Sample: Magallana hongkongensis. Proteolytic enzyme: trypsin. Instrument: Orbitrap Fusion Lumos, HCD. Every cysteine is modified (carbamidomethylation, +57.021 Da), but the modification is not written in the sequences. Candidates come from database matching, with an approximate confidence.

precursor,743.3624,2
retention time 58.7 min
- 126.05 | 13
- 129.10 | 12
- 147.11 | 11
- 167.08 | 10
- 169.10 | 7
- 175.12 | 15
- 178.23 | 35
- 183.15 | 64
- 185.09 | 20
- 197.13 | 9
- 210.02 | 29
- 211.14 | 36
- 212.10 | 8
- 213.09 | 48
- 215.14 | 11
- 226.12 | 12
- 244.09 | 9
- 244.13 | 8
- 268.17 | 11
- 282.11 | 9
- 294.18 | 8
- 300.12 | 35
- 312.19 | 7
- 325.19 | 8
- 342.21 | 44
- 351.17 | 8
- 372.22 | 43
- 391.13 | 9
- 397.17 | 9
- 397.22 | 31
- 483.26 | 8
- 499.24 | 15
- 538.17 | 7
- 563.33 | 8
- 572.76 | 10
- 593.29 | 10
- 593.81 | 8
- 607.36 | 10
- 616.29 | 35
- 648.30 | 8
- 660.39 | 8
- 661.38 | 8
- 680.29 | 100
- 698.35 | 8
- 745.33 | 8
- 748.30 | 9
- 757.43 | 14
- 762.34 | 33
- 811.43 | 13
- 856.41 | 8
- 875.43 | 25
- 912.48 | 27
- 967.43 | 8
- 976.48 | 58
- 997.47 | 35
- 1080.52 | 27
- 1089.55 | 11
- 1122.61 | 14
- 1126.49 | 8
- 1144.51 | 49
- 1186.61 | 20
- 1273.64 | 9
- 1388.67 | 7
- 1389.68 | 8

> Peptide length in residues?
It has 13 residues.

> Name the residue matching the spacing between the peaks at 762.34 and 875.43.
That is a gap of 113.09, so it matches leucine or isoleucine (L/I) (residue mass 113.08).

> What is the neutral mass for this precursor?
With 1.00728 as the proton mass, (m/z − 1.00728) × 2 = 1484.710 Da.

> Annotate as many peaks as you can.
147.11 [y1]; 372.22 [y3]; 648.30 [y5]; 762.34 [y6]; 875.43 [y7]; 976.48 [y8]; 1089.55 [y9]; 1186.61 [y10]; 593.81 [y10++]; 1273.64 [y11]; 1388.67 [y12]; 213.09 [b2]; 300.12 [b3]; 397.17 [b4]; 129.10 [y1-H2O]; 483.26 [y4-H2O]; 698.35 [y6-CH4SO]; 811.43 [y7-CH4SO]; 912.48 [y8-CH4SO]; 1122.61 [y10-CH4SO]; 282.11 [b3-H2O]; 593.29 [b6-H2O]; 185.09 [a2]; 294.18 [PIT-H2O internal]; 312.19 [PIT internal]; 391.13 [NM[Oxidation]E internal]; 1389.68 [y12 iso1]

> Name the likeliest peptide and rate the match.
1) PDSPITINM[Oxidation]EPQK [99%]

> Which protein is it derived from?
Cartilage matrix protein (A0A8W8N6E5, Magallana gigas), residues 28 to 40.

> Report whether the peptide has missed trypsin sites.
No.

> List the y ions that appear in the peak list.
y1, y3, y5, y6, y7, y8, y9, y10, y11 and y12.